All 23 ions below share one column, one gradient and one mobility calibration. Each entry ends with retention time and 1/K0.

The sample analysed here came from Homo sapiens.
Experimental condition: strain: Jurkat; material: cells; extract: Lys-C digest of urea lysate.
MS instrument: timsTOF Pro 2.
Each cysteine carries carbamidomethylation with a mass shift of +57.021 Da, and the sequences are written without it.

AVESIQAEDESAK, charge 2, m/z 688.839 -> 1/K0 0.959, RT 19.5 min
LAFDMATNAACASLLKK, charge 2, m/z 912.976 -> 1/K0 1.201, RT 35.6 min
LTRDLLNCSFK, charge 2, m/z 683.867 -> 1/K0 1.003, RT 28.1 min
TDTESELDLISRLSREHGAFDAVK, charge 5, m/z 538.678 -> 1/K0 0.839, RT 37.8 min
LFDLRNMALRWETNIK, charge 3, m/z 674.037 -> 1/K0 0.941, RT 42.3 min
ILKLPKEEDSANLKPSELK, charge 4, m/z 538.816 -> 1/K0 0.902, RT 26.3 min
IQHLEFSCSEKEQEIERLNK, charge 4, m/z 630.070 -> 1/K0 0.899, RT 26.0 min
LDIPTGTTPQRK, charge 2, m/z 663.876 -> 1/K0 0.985, RT 22.9 min
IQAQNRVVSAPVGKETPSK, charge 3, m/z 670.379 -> 1/K0 0.940, RT 18.9 min
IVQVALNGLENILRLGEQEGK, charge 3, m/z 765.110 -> 1/K0 1.027, RT 48.1 min
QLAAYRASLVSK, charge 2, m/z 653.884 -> 1/K0 0.985, RT 23.9 min
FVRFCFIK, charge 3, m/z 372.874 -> 1/K0 0.724, RT 33.3 min
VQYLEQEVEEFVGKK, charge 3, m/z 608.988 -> 1/K0 0.863, RT 39.4 min
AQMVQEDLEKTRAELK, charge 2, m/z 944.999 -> 1/K0 1.171, RT 26.5 min
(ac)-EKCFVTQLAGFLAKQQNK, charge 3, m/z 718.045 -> 1/K0 0.989, RT 27.0 min
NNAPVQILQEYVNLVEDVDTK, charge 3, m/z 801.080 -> 1/K0 0.982, RT 55.2 min
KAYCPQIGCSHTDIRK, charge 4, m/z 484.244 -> 1/K0 0.767, RT 18.0 min
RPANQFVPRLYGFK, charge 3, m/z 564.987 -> 1/K0 0.875, RT 30.3 min
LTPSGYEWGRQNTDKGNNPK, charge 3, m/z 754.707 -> 1/K0 0.968, RT 21.5 min
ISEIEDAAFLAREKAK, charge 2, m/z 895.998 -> 1/K0 1.186, RT 28.7 min
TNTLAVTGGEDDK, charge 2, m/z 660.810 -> 1/K0 0.950, RT 20.6 min
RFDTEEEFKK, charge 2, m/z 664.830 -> 1/K0 0.950, RT 19.3 min
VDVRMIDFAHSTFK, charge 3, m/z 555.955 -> 1/K0 0.843, RT 33.9 min